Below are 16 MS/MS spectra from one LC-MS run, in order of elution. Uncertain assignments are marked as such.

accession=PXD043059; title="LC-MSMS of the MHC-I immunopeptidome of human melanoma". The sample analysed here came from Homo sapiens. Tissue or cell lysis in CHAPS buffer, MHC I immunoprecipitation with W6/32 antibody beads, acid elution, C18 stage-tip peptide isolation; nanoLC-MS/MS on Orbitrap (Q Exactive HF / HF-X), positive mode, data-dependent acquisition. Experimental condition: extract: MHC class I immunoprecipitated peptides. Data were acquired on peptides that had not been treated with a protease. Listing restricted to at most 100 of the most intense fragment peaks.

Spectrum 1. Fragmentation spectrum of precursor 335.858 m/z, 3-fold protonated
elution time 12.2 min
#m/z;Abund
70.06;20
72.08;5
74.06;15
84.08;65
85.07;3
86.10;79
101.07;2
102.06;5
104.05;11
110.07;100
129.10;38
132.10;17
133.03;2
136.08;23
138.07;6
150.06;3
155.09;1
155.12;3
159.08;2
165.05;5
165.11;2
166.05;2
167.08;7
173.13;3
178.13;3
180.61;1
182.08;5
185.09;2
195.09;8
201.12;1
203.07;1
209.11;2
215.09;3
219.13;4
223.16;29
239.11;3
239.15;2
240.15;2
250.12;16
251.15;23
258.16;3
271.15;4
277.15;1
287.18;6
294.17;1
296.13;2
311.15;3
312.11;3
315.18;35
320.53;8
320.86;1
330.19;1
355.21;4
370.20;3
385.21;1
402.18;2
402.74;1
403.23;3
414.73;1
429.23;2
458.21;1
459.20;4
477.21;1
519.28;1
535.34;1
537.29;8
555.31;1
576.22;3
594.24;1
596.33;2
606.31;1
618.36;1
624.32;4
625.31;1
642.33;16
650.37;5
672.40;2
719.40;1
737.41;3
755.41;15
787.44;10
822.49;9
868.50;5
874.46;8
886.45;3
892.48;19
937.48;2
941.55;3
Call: HLHRKDSL (98%)
Mods: none
Matched intensity: 50%
Backbone bonds with an ion: 6 of 7
Order not fixed by the main ion series: R4-K5
Peak assignments: {"110.07": "H immonium", "86.10": "L/I immonium", "84.08": "K-NH3 immonium", "223.16": "a2", "251.15": "b2", "132.10": "y1", "755.41": "y6", "537.29": "internal HRKD", "874.46": "b7", "868.50": "y7", "219.13": "y2", "370.20": "b3-H2O", "737.41": "y6-H2O", "672.40": "b5", "618.36": "y5", "385.21": "b6-H2O²⁺", "294.17": "internal HR", "201.12": "y2-H2O", "535.34": "internal LHRK", "203.07": "internal DS"}

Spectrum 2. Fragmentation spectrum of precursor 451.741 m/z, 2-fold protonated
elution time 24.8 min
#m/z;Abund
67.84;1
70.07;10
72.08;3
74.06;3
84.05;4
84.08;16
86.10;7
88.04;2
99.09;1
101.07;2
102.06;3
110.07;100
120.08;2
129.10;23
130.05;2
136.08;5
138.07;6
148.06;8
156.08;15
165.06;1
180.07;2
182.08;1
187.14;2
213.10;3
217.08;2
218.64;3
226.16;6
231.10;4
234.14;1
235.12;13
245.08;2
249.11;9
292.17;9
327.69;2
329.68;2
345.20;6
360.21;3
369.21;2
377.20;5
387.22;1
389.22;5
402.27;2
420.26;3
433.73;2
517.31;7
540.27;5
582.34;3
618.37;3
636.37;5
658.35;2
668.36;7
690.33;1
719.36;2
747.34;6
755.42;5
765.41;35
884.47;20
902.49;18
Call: HPKYKTE (90%)
Mods: none
Matched intensity: 66%
Backbone bonds with an ion: 6 of 6
Order not fixed by the main ion series: none
Peak assignments: {"110.07": "H immonium", "765.41": "y6", "84.08": "K-NH3 immonium", "235.12": "b2", "70.07": "P immonium", "249.11": "y2", "292.17": "internal KY", "148.06": "y1", "517.31": "internal PKYK", "668.36": "y5", "345.20": "b3-H2O", "226.16": "internal PK", "540.27": "y4", "136.08": "Y immonium", "377.20": "y3", "636.37": "b5-H2O", "755.42": "b6", "389.22": "internal PKY", "231.10": "y2-H2O", "84.05": "E-H2O immonium", "102.06": "E immonium", "74.06": "T immonium", "420.26": "internal KYK", "369.21": "b6-H2O²⁺", "130.05": "y1-H2O", "327.69": "b5²⁺"}

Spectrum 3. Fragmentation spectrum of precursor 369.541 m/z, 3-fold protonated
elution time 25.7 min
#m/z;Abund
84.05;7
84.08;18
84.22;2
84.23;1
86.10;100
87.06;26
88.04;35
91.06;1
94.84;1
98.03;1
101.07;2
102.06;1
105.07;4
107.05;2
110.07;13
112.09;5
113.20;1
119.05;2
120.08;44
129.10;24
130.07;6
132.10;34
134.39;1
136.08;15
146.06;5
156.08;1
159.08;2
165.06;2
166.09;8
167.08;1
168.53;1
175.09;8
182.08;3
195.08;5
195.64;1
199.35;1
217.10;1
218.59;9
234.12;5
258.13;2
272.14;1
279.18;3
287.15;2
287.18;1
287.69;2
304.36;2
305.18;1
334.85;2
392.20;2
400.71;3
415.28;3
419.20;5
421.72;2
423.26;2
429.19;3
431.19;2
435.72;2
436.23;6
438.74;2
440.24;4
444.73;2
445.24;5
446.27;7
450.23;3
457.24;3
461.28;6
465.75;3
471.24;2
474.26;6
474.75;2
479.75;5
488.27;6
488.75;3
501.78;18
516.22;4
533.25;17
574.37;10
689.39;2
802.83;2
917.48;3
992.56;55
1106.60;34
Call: NFRDKRSAL (95%)
Mods: none
Matched intensity: 66%
Backbone bonds with an ion: 6 of 8
Order not fixed by the main ion series: R6-A8
Peak assignments: {"86.10": "L/I immonium", "992.56": "y8", "120.08": "F immonium", "88.04": "D immonium", "1106.60": "parent", "132.10": "y1", "87.06": "a1", "84.08": "K-NH3 immonium", "533.25": "b4", "574.37": "y5", "446.27": "y4", "488.27": "b8²⁺", "234.12": "a2", "419.20": "internal FRD", "479.75": "b8-NH3²⁺", "112.09": "R-NH3 immonium", "516.22": "b4-NH3", "400.71": "b6-NH3²⁺", "279.18": "y5-NH3²⁺", "423.26": "y7²⁺", "287.69": "y5²⁺", "689.39": "y6", "258.13": "b4-H2O²⁺", "159.08": "internal SA", "272.14": "internal RD"}

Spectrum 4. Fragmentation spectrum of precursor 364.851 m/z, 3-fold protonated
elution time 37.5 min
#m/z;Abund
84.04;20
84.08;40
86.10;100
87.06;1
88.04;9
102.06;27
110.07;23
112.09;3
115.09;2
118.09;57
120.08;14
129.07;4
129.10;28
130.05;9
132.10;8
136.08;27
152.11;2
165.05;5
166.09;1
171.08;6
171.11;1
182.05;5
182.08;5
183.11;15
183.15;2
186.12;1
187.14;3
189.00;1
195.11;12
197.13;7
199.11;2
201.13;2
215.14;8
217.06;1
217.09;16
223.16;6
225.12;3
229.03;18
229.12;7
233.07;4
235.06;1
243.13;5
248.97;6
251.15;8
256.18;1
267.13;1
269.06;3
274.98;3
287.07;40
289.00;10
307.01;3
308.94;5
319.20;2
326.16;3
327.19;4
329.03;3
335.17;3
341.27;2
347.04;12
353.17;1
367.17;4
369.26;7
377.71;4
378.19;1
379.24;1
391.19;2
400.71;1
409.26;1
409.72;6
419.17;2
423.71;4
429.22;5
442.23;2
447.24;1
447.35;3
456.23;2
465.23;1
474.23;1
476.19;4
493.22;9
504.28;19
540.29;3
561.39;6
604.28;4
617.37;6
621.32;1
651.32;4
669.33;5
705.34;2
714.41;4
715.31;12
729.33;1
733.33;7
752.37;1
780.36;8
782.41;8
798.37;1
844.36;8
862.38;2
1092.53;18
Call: no reliable match

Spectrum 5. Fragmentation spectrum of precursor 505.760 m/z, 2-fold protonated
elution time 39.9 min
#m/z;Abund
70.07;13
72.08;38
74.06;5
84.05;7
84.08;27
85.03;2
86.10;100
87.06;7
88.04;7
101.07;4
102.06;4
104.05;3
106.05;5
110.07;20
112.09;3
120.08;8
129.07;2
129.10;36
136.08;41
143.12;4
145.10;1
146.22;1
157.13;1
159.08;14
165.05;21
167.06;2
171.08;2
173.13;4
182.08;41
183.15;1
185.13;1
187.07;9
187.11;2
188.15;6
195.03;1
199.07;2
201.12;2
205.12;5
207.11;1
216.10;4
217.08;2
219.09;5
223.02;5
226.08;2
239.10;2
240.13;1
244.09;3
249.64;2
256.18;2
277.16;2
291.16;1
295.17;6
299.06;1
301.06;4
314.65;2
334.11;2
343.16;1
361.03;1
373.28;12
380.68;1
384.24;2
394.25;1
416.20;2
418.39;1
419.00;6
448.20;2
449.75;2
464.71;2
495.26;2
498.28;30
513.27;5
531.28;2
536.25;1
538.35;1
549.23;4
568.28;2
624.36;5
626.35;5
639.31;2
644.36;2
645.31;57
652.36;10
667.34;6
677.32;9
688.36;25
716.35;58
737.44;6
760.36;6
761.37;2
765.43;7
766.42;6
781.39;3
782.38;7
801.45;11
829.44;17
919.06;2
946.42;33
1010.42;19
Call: RVQNM(ox)ALY (90%)
Mods: oxidation on M5
Matched intensity: 51%
Backbone bonds with an ion: 6 of 7
Order not fixed by the main ion series: R1-V2
Peak assignments: {"86.10": "L/I immonium", "716.35": "b6", "645.31": "b5", "136.08": "Y immonium", "182.08": "y1", "72.08": "V immonium", "498.28": "b4", "688.36": "a6", "829.44": "b7", "84.05": "Q-NH3 immonium", "765.43": "b7-CH4SO", "87.06": "N immonium", "295.17": "y2", "101.07": "Q immonium", "112.09": "R-NH3 immonium", "104.05": "M immonium", "249.64": "b4²⁺", "384.24": "b3", "256.18": "b2", "314.65": "b5-NH3²⁺", "157.13": "internal AL-CO", "185.13": "internal AL"}

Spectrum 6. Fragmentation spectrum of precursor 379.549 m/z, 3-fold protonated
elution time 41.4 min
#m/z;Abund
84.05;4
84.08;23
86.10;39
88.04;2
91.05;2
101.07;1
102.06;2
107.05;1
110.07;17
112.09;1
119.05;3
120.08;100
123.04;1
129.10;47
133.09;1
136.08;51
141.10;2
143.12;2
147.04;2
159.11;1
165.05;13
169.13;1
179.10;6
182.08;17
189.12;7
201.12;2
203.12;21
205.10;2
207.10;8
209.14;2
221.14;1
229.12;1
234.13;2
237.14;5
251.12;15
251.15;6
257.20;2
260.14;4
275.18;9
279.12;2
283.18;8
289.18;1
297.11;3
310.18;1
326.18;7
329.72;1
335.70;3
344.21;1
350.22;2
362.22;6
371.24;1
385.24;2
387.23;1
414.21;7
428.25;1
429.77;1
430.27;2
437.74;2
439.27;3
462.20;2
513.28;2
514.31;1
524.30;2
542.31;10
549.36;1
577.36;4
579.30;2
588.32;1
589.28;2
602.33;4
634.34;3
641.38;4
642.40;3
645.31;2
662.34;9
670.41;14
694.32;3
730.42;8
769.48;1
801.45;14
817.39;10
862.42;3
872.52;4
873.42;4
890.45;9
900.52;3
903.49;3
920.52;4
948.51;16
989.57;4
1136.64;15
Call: FMKKYIHVA (99%)
Mods: none
Matched intensity: 52%
Backbone bonds with an ion: 7 of 8
Order not fixed by the main ion series: V8-A9
Peak assignments: {"120.08": "F immonium", "136.08": "Y immonium", "86.10": "L/I immonium", "84.08": "K-NH3 immonium", "110.07": "H immonium", "948.51": "b7", "251.12": "a2", "542.31": "internal KYIH", "730.42": "y6", "326.18": "y3", "189.12": "y2", "414.21": "internal YIH", "251.15": "internal IH", "237.14": "internal HV", "989.57": "y8", "920.52": "a7", "602.33": "y5", "260.14": "internal MK", "439.27": "y4", "513.28": "internal YIHV", "350.22": "internal IHV", "209.14": "internal HV-CO", "279.12": "b2", "257.20": "internal KK", "429.77": "y7²⁺"}

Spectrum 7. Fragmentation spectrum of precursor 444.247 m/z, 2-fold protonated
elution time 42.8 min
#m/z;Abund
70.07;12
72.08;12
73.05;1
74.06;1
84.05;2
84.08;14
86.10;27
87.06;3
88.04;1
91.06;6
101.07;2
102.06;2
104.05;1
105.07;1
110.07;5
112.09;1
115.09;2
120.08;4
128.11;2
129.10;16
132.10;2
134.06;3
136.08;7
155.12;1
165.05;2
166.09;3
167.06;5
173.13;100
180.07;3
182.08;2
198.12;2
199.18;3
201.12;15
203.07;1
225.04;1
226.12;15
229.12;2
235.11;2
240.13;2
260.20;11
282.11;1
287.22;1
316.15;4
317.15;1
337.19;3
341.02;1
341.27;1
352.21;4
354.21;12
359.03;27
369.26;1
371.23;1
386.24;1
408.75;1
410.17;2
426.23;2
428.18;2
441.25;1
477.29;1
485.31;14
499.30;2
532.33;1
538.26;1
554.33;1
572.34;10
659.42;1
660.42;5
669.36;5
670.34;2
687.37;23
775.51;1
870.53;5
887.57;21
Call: SIDSPQKL (90%)
Mods: none
Matched intensity: 61%
Backbone bonds with an ion: 5 of 7
Order not fixed by the main ion series: S1-I2, P5-Q6
Peak assignments: {"173.13": "a2", "86.10": "L/I immonium", "687.37": "y6", "201.12": "b2", "226.12": "internal PQ", "485.31": "y4", "84.08": "K-NH3 immonium", "70.07": "P immonium", "354.21": "internal PQK", "260.20": "y2", "572.34": "y5", "669.36": "y6-H2O", "316.15": "b3", "101.07": "Q immonium", "428.18": "internal DSPQ", "670.34": "y6-NH3", "132.10": "y1", "198.12": "internal PQ-CO", "84.05": "Q-NH3 immonium", "229.12": "internal ID", "441.25": "internal SPQK", "203.07": "internal DS", "371.23": "y3-NH3", "554.33": "y5-H2O", "88.04": "D immonium"}

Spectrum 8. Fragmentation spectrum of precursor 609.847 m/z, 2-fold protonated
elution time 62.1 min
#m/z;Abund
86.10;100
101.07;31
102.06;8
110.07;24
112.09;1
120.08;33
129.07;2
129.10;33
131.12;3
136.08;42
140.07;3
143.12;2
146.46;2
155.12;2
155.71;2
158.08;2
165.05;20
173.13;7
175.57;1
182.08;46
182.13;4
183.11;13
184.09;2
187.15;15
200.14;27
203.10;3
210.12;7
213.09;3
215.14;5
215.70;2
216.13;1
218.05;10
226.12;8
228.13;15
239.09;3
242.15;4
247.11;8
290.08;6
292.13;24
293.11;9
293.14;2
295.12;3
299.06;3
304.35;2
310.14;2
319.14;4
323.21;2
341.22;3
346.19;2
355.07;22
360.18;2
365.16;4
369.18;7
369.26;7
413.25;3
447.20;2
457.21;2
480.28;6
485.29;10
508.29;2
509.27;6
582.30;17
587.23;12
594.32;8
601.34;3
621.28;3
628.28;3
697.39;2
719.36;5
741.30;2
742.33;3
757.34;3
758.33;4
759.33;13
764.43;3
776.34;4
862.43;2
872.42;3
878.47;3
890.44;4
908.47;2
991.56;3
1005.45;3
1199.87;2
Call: QVLNAVNKGLY (95%)
Mods: none
Matched intensity: 42%
Backbone bonds with an ion: 6 of 10
Order not fixed by the main ion series: Q1-V2, A5-V6, K8-L10
Peak assignments: {"86.10": "L/I immonium", "182.08": "y1", "136.08": "Y immonium", "101.07": "a1", "200.14": "a2", "228.13": "b2", "594.32": "y5", "210.12": "b2-H2O", "480.28": "y4", "509.27": "b5-NH3", "878.47": "y8", "413.25": "internal AVNK", "991.56": "y9", "764.43": "y7", "341.22": "b3", "508.29": "b5-H2O", "323.21": "b3-H2O"}

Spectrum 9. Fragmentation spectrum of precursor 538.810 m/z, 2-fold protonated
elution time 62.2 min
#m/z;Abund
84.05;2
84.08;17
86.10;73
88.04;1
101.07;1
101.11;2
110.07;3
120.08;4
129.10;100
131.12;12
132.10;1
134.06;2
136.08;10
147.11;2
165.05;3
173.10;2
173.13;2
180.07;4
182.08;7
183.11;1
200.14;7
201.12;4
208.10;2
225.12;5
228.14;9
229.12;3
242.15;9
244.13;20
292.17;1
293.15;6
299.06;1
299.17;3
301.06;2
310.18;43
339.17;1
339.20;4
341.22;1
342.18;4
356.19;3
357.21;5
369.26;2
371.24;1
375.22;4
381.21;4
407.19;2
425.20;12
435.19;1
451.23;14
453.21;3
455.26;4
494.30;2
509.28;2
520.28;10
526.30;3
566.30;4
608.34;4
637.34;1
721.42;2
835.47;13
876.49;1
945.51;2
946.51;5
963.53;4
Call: IQNLNLAKY (98%)
Mods: none
Matched intensity: 51%
Backbone bonds with an ion: 8 of 8
Order not fixed by the main ion series: none
Peak assignments: {"86.10": "L/I immonium", "310.18": "y2", "84.08": "K-NH3 immonium", "835.47": "y7", "136.08": "Y immonium", "242.15": "b2", "228.14": "internal NL", "182.08": "y1", "200.14": "internal AK", "293.15": "y2-NH3", "225.12": "b2-NH3", "946.51": "y8-NH3", "566.30": "b5-NH3", "381.21": "y3", "608.34": "y5", "342.18": "internal NLN", "455.26": "internal NLNL", "963.53": "y8", "356.19": "b3", "299.17": "internal NLA", "721.42": "y6", "494.30": "y4", "84.05": "Q-NH3 immonium", "101.11": "K immonium", "101.07": "Q immonium", "341.22": "internal LNL", "339.17": "b3-NH3", "292.17": "y2-H2O"}

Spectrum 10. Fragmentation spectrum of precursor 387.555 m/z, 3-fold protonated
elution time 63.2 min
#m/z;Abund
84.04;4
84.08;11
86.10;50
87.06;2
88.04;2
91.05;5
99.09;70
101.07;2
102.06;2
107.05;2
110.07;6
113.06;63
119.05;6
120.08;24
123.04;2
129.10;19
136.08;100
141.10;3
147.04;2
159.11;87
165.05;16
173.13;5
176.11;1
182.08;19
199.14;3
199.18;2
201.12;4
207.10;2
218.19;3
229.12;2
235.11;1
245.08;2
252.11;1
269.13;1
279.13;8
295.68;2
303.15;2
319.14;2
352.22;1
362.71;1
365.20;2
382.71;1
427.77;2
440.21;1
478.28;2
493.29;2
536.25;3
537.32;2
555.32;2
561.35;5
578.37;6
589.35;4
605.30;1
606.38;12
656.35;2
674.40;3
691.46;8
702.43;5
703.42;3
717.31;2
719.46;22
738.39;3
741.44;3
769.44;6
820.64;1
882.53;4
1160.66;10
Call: KIHNILYPY (95%)
Mods: none
Matched intensity: 42%
Backbone bonds with an ion: 5 of 8
Order not fixed by the main ion series: K1-N4
Peak assignments: {"136.08": "Y immonium", "86.10": "L/I immonium", "719.46": "b6", "182.08": "y1", "606.38": "b5", "84.08": "K-NH3 immonium", "1160.66": "parent", "279.13": "y2", "691.46": "a6", "578.37": "a5", "110.07": "H immonium", "702.43": "b6-NH3", "882.53": "b7", "589.35": "b5-NH3", "87.06": "N immonium", "478.28": "internal IHNI", "365.20": "internal IHN", "493.29": "b4"}

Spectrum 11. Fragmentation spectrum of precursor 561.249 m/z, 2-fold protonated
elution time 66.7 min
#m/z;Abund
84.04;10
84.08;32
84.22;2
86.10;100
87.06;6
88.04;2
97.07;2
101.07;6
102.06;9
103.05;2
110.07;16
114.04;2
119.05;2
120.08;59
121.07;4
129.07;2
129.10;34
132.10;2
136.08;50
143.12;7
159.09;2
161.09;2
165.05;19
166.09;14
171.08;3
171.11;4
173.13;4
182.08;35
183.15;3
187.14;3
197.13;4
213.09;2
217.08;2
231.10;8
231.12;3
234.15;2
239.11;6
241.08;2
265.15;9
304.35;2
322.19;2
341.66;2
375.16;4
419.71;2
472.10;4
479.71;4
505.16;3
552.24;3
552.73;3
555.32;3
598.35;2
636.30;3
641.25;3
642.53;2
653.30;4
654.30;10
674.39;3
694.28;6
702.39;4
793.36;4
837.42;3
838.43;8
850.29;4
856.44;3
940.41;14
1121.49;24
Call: no peptide assigned

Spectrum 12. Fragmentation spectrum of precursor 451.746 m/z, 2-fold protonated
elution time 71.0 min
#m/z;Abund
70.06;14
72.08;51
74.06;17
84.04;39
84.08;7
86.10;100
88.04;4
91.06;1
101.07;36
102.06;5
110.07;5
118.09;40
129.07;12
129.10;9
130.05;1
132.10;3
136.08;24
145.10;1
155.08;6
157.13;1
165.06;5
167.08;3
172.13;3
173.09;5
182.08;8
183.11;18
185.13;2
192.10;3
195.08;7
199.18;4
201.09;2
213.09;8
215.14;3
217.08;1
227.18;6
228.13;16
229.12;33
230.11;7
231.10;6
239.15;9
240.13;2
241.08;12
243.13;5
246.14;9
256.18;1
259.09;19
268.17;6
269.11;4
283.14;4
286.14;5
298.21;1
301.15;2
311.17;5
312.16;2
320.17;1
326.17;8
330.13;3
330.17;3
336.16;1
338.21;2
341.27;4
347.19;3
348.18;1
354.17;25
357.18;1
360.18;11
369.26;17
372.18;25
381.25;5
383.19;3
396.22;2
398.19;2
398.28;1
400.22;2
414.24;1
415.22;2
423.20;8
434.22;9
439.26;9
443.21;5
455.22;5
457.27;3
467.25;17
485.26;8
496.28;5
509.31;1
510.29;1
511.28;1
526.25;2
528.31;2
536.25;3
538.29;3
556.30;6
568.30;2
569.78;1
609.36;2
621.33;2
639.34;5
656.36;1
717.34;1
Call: EELLATQV (95%)
Mods: none
Matched intensity: 64%
Backbone bonds with an ion: 6 of 7
Order not fixed by the main ion series: none
Peak assignments: {"86.10": "L/I immonium", "72.08": "V immonium", "118.09": "y1", "84.04": "E-H2O immonium", "101.07": "Q immonium", "229.12": "y2-NH3", "372.18": "b3", "354.17": "b3-H2O", "259.09": "b2", "467.25": "b4-H2O", "74.06": "T immonium", "228.13": "y2-H2O", "241.08": "b2-H2O", "246.14": "y2", "485.26": "b4", "230.11": "internal TQ", "227.18": "internal LL", "556.30": "b5", "231.10": "a2", "155.08": "internal AT-H2O", "102.06": "a1", "173.09": "internal AT", "639.34": "b6-H2O", "243.13": "internal EL", "199.18": "internal LL-CO", "283.14": "internal ATQ-H2O", "330.17": "y3-NH3", "457.27": "a4", "538.29": "b5-H2O", "215.14": "internal EL-CO", "347.19": "y3", "185.13": "internal LA", "528.31": "a5", "301.15": "internal ATQ", "400.22": "y4-H2O", "298.21": "internal LLA", "414.24": "internal LATQ", "157.13": "internal LA-CO", "145.10": "internal AT-CO"}

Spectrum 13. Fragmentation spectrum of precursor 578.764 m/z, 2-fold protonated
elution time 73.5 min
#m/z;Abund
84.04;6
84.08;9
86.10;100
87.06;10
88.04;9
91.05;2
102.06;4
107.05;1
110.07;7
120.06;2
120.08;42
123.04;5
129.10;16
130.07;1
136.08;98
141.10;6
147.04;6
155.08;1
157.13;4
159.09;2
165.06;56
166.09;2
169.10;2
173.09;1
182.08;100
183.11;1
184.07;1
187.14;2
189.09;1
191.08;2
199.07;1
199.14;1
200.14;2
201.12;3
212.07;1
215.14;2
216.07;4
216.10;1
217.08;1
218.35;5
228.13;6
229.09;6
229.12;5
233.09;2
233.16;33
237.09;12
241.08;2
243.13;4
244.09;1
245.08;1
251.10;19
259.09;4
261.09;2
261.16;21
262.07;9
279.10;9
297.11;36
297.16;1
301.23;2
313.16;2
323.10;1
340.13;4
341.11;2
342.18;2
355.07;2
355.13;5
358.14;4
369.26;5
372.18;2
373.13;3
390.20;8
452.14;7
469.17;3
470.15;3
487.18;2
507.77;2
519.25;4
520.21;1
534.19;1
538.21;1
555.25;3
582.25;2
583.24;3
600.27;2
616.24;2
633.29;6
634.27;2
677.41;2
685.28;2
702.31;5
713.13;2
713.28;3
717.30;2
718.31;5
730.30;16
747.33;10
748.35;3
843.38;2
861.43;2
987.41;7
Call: FLEENNLDY (98%)
Mods: none
Matched intensity: 67%
Backbone bonds with an ion: 7 of 8
Order not fixed by the main ion series: F1-L2
Peak assignments: {"86.10": "L/I immonium", "182.08": "y1", "136.08": "Y immonium", "120.08": "F immonium", "297.11": "y2", "233.16": "a2", "261.16": "b2", "730.30": "b6-NH3", "87.06": "N immonium", "747.33": "b6", "279.10": "y2-H2O", "88.04": "D immonium", "390.20": "b3", "229.09": "internal NN", "84.04": "E-H2O immonium", "633.29": "b5", "228.13": "internal NL", "355.13": "internal EEN-H2O", "229.12": "internal LD", "340.13": "internal ENN-H2O", "102.06": "E immonium", "519.25": "b4", "358.14": "internal ENN", "259.09": "internal EE", "243.13": "internal LE", "201.12": "internal LD-CO", "373.13": "internal EEN", "241.08": "internal EE-H2O", "200.14": "internal NL-CO", "342.18": "internal NNL", "487.18": "internal EENN", "215.14": "internal LE-CO", "216.10": "internal EN-CO", "244.09": "internal EN"}

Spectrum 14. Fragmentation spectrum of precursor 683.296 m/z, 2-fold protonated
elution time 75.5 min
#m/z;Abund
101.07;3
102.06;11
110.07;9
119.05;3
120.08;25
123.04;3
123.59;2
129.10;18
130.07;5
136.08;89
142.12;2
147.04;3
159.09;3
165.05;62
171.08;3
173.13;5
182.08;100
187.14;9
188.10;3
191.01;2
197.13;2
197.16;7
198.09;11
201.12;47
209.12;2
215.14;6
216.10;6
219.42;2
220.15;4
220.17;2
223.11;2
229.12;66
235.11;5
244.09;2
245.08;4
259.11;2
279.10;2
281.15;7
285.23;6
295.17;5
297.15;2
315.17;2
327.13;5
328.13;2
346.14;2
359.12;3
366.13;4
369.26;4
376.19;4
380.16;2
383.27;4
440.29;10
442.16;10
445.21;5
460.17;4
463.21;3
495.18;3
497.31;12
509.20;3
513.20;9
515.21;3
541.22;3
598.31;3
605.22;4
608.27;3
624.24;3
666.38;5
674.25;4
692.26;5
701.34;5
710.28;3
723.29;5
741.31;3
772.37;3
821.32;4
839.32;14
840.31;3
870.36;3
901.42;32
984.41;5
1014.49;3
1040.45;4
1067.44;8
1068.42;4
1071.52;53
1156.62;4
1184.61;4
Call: VEFSYDENTVY (99%)
Mods: none
Matched intensity: 53%
Backbone bonds with an ion: 6 of 10
Order not fixed by the main ion series: V1-E2, S4-D6, N8-T9
Peak assignments: {"182.08": "y1", "136.08": "Y immonium", "229.12": "b2", "201.12": "a2", "120.08": "F immonium", "102.06": "E immonium", "198.09": "internal NT-H2O", "513.20": "internal FSYD", "1067.44": "b9-H2O", "281.15": "y2", "216.10": "internal NT", "445.21": "b4-H2O", "723.29": "y6-NH3", "235.11": "internal FS", "245.08": "internal DE", "376.19": "b3", "366.13": "internal SYD", "460.17": "internal DENT", "1068.42": "b9-NH3", "870.36": "b7", "608.27": "b5-H2O", "741.31": "b6", "188.10": "internal NT-CO", "359.12": "internal DEN", "495.18": "internal SYDE", "297.15": "internal NTV-H2O", "244.09": "internal EN", "315.17": "internal NTV", "279.10": "internal YD"}

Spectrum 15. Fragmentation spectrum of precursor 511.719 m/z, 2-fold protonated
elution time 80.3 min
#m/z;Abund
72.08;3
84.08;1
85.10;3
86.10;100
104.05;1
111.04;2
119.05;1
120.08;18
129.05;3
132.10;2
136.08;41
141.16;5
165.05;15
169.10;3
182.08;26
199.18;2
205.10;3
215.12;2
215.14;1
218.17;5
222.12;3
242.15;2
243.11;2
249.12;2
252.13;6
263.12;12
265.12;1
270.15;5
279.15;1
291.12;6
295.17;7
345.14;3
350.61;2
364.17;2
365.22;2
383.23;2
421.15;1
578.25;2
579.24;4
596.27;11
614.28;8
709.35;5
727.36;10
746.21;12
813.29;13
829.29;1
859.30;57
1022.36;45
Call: none found

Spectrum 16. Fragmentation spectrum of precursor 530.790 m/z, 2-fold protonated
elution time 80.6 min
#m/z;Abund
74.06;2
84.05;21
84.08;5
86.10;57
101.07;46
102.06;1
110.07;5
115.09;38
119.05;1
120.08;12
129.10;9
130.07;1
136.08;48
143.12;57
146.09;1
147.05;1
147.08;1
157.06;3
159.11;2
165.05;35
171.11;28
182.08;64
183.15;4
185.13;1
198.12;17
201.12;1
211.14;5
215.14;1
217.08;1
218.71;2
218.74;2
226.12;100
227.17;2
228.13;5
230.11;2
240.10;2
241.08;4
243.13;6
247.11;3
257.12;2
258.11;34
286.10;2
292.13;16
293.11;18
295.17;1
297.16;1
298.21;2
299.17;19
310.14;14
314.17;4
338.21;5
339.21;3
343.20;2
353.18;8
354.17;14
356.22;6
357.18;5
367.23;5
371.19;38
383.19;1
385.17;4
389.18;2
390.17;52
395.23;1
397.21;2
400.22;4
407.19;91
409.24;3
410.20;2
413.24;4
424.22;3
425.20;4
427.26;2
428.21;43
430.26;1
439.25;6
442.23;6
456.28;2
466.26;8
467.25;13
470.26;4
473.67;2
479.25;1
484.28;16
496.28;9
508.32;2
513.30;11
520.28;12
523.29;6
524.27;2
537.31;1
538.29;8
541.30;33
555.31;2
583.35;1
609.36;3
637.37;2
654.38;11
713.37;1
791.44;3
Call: AVQELLPQY (98%)
Mods: none
Matched intensity: 78%
Backbone bonds with an ion: 7 of 8
Order not fixed by the main ion series: A1-V2
Peak assignments: {"226.12": "internal PQ", "407.19": "y3", "182.08": "y1", "86.10": "L/I immonium", "143.12": "a2", "390.17": "y3-NH3", "136.08": "Y immonium", "101.07": "Q immonium", "428.21": "b4", "371.19": "internal QEL", "258.11": "internal QE", "541.30": "b5", "171.11": "b2", "84.05": "E-H2O immonium", "299.17": "b3", "293.11": "y2-NH3", "198.12": "internal PQ-CO", "292.13": "y2-H2O", "484.28": "internal QELL", "310.14": "y2", "520.28": "y4", "654.38": "b6", "513.30": "a5", "353.18": "internal QEL-H2O", "356.22": "internal ELL", "523.29": "b5-H2O", "243.13": "internal EL", "228.13": "internal VQ", "338.21": "internal ELL-H2O", "357.18": "internal VQE", "211.14": "internal LP", "183.15": "internal LP-CO", "400.22": "a4", "339.21": "internal LPQ", "240.10": "internal QE-H2O", "524.27": "b5-NH3", "227.17": "internal LL", "230.11": "internal QE-CO", "410.20": "b4-H2O", "102.06": "E immonium", "215.14": "internal EL-CO"}